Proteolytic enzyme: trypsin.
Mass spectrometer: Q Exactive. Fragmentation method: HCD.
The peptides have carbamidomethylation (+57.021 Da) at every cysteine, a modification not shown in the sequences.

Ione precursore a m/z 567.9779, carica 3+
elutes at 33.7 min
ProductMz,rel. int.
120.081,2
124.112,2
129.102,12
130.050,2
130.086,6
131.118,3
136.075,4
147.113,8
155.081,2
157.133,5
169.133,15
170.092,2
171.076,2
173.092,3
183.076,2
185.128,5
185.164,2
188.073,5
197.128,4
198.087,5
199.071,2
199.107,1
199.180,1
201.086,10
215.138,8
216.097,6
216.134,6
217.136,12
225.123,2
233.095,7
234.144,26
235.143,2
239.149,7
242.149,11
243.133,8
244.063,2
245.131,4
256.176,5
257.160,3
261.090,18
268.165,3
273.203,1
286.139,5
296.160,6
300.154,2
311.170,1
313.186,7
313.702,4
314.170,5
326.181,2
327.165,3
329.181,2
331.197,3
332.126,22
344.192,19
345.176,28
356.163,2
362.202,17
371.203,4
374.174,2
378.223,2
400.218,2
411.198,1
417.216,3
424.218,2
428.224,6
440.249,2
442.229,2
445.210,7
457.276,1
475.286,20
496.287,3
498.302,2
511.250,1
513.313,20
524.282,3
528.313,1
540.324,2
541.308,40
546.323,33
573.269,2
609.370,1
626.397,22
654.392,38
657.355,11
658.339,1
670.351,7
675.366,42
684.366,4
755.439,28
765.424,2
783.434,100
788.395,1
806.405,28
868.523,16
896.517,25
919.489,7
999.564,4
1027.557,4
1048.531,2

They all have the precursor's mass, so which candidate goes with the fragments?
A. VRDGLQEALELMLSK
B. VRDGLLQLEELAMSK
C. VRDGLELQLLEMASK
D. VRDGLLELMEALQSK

Which one? D, VRDGLLELMEALQSK.

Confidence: very high, 99%
Assigned peaks: y1 147.113, y2 234.144, y3 362.202, y4 475.286, y5 546.323, y6 675.366, y7 806.405, y8 919.489, y9 1048.531, b2 256.176, b3 371.203, b4 428.224, b5 541.308, b6 654.392, b7 783.434, b8 896.517, b9 1027.557, y1-H2O 129.102, y1-NH3 130.086, y2-H2O 216.134, y3-H2O 344.192, y3-NH3 345.176, y3-NH3++ 173.092, y4-H2O 457.276, y5-H2O 528.313, y6-H2O 657.355, y6-NH3 658.339, y6-H2O++ 329.181, y7-H2O 788.395, b2-NH3 239.149, b2-NH3++ 120.081, b4-NH3 411.198, b5-NH3 524.282, b7-H2O 765.424, b8-NH3++ 440.249, a5 513.313, a6 626.397, a7 755.439, a8 868.523, a9 999.564, internal AL-CO 157.133, internal EA-H2O 183.076, internal AL 185.128, internal QS-H2O 198.087, internal EA 201.086, internal LE-CO 215.138, internal QS 216.097, internal LM-CO 217.136, internal LE-H2O 225.123, internal ME-CO 233.095, internal LQ 242.149, internal LE 243.133, internal LM 245.131, internal ME 261.090, internal DGL 286.139, internal EAL-H2O 296.160, internal ALQ 313.186, internal EAL 314.170, internal MEA 332.126, internal ELM-H2O 356.163, internal ELM 374.174, internal ALQS 400.218, internal EALQ 442.229, internal LMEA 445.210